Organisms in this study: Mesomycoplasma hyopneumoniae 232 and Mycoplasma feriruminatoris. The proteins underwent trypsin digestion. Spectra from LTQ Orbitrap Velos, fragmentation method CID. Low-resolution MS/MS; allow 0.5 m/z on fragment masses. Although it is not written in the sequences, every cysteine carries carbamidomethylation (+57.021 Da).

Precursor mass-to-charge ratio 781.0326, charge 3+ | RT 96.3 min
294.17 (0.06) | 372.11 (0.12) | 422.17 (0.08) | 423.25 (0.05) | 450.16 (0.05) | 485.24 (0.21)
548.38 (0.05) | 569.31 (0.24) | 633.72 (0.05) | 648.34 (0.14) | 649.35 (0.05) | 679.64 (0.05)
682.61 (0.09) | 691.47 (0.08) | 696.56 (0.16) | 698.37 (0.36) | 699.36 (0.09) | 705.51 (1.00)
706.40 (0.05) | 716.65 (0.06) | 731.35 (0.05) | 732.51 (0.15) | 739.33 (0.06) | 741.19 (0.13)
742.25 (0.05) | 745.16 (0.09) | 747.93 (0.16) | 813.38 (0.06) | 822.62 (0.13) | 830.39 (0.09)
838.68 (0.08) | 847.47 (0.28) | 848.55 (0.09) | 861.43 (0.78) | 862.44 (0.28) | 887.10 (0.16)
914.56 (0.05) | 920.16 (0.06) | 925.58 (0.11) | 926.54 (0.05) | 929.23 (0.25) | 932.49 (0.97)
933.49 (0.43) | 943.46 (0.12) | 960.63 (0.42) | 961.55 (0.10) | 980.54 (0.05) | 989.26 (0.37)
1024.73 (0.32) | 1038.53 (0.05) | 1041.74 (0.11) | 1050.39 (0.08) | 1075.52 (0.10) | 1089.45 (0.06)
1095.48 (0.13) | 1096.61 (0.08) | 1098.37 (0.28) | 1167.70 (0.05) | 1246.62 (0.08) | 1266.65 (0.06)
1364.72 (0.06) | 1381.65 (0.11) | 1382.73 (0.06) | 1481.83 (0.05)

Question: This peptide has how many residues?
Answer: 20 residues in total.

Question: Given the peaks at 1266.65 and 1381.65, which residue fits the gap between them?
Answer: Delta = 115.00; match: aspartate (D) (residue mass 115.03).

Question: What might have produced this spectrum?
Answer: NQEIYQALDGNYAYEFGAFK [confident, 99%]

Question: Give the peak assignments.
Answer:
294.17,y2 +FK
422.17,y4 +GA
569.31,y5 +F
698.37,y6 +E
861.43,y7 +Y
932.49,y8 +A
1095.48,y9 +Y
548.38,y9²⁺
1266.65,y11 +GN
633.72,y11²⁺
1381.65,y12 +D
691.47,y12²⁺
747.93,y13²⁺ +L
929.23,y16²⁺ +YQA
1050.39,y18²⁺ +EI
372.11,b3 +NQE
485.24,b4 +I
648.34,b5 +Y
1075.52,b9
1246.62,b11 +GN
705.51,b12²⁺ +Y
741.19,b13²⁺ +A
822.62,b14²⁺ +Y
887.10,b15²⁺ +E
960.63,b16²⁺ +F
989.26,b17²⁺ +G
1024.73,b18²⁺ +A
1098.37,b19²⁺ +F
914.56,y8-H2O
830.39,b7-NH3
943.46,b8-NH3
696.56,b12-H2O²⁺
813.38,b14-H2O²⁺
847.47,b7 or y15²⁺
649.35,b5 isotope
699.36,y6 isotope
862.44,y7 isotope
933.49,y8 isotope
1096.61,y9 isotope
1382.73,y12 isotope

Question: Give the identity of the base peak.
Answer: You are looking at b12²⁺ at m/z 705.51, which corresponds to the first 12 residues (NQEIYQALDGNY), charge 2+.

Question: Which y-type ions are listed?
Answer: y2, y4, y5, y6, y7, y8, y9, y11, y12, y13, y16 and y18.